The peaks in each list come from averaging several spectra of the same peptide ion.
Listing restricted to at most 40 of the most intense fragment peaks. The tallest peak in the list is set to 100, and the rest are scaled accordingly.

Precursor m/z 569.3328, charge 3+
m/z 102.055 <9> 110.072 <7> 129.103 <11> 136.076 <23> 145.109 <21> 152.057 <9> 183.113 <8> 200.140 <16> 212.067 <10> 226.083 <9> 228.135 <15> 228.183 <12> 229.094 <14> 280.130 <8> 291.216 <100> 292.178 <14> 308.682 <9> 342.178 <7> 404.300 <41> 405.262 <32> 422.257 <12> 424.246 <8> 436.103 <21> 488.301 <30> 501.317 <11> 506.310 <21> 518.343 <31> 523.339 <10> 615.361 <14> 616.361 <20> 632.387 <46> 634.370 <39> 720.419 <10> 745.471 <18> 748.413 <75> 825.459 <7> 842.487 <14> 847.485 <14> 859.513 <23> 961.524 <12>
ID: [+144.1021]-FLTQNVNLNNLK[+144.1021] (almost certain, 99%)
Modified residues: an iTRAQ 4-plex tag on the N-terminus and an iTRAQ 4-plex tag on K12; Formula: C71[13C]6H128N20[15N]2O21; Cleavages seen: 11 of 11; Order not fixed by the main ion series: none
What each peak is: 145.11 tag ion | 200.14 internal-NL-CO | 228.14 internal-NL | 229.09 internal-NN | 291.22 y1 | 292.18 b1 | 342.18 internal-QNV | 404.30 y2 | 405.26 b2 | 488.30 b3-H2O | 501.32 y3-NH3 | 506.31 b3 | 518.34 y3 | 615.36 y4-NH3 | 616.36 b4-H2O | 632.39 y4 | 634.37 b4 | 720.42 a5 | 745.47 y5 | 748.41 b5 | 842.49 y6-NH3 | 847.49 b6 | 859.51 y6 | 961.52 b7

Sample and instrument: The sample was prepared from Plasmodium falciparum. Acquired with HCD fragmentation.